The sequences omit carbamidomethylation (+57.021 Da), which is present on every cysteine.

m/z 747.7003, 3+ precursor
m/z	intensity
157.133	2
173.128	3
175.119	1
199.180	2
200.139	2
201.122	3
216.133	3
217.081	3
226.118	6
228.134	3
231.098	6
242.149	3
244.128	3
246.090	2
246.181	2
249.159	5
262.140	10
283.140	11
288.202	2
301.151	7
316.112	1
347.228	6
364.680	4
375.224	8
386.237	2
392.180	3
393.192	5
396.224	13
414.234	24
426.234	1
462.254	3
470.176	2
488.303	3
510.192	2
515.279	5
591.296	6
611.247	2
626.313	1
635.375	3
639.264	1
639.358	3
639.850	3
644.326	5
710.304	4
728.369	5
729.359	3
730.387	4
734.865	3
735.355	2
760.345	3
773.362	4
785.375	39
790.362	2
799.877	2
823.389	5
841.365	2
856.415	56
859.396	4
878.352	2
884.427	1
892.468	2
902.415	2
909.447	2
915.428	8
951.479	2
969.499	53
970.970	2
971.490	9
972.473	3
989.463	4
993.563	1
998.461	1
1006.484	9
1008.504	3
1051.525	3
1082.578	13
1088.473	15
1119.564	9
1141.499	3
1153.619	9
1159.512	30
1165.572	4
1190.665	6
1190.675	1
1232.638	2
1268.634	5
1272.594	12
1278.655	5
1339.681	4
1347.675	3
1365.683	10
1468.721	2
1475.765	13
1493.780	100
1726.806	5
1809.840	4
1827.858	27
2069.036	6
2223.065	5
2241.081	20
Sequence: GDKITEEEADAILAGHEDTVK [near certain]
Elemental formula: C94H153N25O38; Monoisotopic mass: 2240.0808 Da; Error: -0.8 ppm; Matched intensity: 59%; Bond coverage: 18 of 20; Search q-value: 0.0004; Observed mass: 2240.079 Da; Order not shown by the fragments: G1-D2, V20-K21
Peak annotations: 173.128 TV-CO internal, 201.122 TV internal, 216.133 DK-CO internal, 217.081 DT internal, 231.098 TE internal, 242.149 LAG internal, 244.128 DK internal, 246.181 y2, 283.140 b3-H2O, 301.151 b3, 316.112 EAD internal, 347.228 y3, 364.680 y6 2+, 386.237 a4, 393.192 y7 2+, 396.224 b4-H2O, 414.234 b4, 462.254 y4, 515.279 b5, 591.296 y5, 626.313 b6-H2O, 644.326 b6, 734.865 y14 2+, 773.362 b7, 785.375 y7, 856.415 y8, 902.415 b8, 951.479 y9-H2O, 969.499 y9, 970.970 y18 2+, 989.463 b19-H2O 2+, 998.461 b19 2+, 1082.578 y10, 1088.473 b10, 1141.499 b11-H2O, 1153.619 y11, 1159.512 b11, 1268.634 y12, 1272.594 b12, 1339.681 y13, 1468.721 y14, 1726.806 y16, 1809.840 y17-H2O, 1827.858 y17, 2069.036 y19, 2241.081 prec

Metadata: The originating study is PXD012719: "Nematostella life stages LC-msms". The material is from Nematostella vectensis. Cleavage enzyme: trypsin. Tandem mass spectra were obtained on Q Exactive. Fragments with a clear isotope pattern were recalculated as singly charged ions.